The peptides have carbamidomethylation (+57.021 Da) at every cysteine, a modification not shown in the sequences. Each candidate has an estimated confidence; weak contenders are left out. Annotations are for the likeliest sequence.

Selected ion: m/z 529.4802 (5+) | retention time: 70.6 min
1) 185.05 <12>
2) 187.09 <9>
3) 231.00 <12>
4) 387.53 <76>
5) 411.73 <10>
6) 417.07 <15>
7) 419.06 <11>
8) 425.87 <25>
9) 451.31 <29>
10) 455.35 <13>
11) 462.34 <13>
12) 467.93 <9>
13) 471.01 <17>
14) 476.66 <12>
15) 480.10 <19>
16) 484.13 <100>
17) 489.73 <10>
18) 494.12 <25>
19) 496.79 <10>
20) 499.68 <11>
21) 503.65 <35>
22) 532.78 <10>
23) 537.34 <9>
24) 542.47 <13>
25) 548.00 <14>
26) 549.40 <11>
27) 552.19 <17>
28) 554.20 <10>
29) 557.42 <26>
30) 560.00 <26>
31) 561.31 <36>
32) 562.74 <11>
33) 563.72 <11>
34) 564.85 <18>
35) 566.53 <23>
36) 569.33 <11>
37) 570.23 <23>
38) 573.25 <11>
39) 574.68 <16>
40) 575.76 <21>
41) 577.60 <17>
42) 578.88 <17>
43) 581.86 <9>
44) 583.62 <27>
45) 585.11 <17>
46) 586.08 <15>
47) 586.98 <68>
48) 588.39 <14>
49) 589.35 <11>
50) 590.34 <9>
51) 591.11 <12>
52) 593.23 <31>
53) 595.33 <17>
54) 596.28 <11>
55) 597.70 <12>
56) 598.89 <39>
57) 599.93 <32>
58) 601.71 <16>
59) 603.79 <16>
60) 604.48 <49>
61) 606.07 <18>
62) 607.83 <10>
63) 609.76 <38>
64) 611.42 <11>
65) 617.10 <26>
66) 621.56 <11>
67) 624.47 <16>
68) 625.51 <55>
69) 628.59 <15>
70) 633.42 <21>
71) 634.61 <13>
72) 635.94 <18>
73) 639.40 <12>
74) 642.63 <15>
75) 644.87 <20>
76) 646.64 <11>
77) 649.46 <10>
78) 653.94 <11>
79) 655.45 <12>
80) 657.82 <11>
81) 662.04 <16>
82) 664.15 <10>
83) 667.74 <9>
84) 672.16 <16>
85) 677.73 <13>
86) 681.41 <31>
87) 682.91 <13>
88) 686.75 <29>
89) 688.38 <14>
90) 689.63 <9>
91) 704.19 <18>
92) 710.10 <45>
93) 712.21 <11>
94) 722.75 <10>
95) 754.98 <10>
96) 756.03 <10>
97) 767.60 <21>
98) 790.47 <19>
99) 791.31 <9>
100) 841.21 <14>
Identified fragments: 231.00 = b2, 387.53 = y3, 503.65 = y13+++, 561.31 = y15+++, 598.89 = y16+++, 625.51 = y5, 681.41 = y12++, 710.10 = y19+++, 754.98 = y13++, 790.47 = y14++, 841.21 = y15++
Best match: DDASKPVHLTAFLGYKAGM[+15.9949]THIVR (prob. 99%)
Mods: oxidation on M19 | Monoisotopic mass: 2642.3639 Da | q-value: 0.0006 | Residues the ladder does not order: A3-K5, P6-H8, L13-M19, T20-H21, I22-R24

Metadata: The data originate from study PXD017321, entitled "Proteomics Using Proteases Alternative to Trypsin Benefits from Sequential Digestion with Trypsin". Sample from Schizosaccharomyces pombe OY26. Conditions of this sample: strain: oy26; material: whole cell lysate; extract: in-gel digest with AspN. The peptides result from digestion with Asp-N. Fragmentation was carried out by CID, with LTQ Orbitrap Elite as the instrument. Fragment m/z values are accurate only to about 0.5.